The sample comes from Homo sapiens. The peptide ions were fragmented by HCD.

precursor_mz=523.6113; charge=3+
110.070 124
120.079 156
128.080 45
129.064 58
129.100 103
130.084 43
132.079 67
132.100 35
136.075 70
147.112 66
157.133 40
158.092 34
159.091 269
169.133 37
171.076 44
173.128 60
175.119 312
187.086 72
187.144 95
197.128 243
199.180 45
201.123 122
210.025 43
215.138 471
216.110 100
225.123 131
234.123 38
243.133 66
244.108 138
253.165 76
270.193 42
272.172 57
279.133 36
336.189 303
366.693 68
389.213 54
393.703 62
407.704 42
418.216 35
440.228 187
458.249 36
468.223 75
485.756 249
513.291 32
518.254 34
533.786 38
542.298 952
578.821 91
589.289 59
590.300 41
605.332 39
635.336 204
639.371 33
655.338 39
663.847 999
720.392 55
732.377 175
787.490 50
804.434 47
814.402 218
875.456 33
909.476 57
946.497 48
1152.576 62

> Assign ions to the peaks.
y1 +R (175.119), y3 +VD (389.213), y4 +E (518.254), y5 +A (589.289), y7 +PQ (814.402), y7^2+ (407.704), y8^2+ +R (485.756), y9^2+ +L (542.298), y10^2+ +W (635.336), y11^2+ +G (663.847), y12^2+ +L (720.392), b2 +EL (243.133), y1-NH3 (158.092), y9-NH3^2+ (533.786), y11-NH3^2+ (655.338), b2-H2O (225.123), b4-H2O (468.223), a2 (215.138), internal GW-CO (216.110), internal GW (244.108), internal LR (270.193), internal GWLR (513.291), Imm-W (159.091)

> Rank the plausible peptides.
ELGWLRPQAEVDR [almost certain]

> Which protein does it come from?
Tenascin-X (TNXB, P22105), residues 857 to 869.

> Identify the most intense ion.
The peak at m/z 663.847 is the ion y11^2+, which here means the last 11 residues (GWLRPQAEVDR), charge 2+.

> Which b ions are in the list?
b2.

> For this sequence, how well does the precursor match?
+0.9 ppm, based on a calculated m/z of 523.6108.